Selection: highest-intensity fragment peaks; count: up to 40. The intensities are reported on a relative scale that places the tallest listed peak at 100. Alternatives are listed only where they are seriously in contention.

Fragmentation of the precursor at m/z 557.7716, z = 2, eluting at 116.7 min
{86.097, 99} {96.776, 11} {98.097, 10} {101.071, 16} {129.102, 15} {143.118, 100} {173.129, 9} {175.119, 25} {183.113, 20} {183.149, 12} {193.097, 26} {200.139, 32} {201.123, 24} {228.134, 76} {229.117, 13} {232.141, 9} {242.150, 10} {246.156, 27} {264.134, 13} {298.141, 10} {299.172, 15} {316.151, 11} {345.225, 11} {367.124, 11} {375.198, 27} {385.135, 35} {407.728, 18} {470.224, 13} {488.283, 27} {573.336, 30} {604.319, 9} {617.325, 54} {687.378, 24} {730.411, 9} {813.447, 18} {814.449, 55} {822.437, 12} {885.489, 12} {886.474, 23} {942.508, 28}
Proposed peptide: (pyro)-QASDIEIEAR - confident
Modifications: cyclisation to pyroglutamate on the N-terminus
Elemental formula: C46H75N13O19
Calculated mass: 1113.5302 Da
Precursor mass error: -1.4 ppm
Backbone bonds with an ion: 6 of 9
Precursor neutral mass: 1113.529 Da
Fragment matches: imm. L/I = 86.097, imm. Q = 101.071, y1 = 175.119, y2 = 246.156, int SDI-H2O = 298.141, int SDI = 316.151, b4-H2O = 367.124, y3 = 375.198, b4 = 385.135, y4 = 488.283, y5 = 617.325, y6 = 730.411

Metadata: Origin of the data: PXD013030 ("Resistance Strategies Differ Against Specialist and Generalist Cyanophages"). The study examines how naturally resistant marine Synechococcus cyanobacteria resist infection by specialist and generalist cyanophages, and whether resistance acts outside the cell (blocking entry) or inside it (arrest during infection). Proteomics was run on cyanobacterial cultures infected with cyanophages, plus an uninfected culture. enzyme=trypsin. Fragmentation: HCD; instrument: Q Exactive.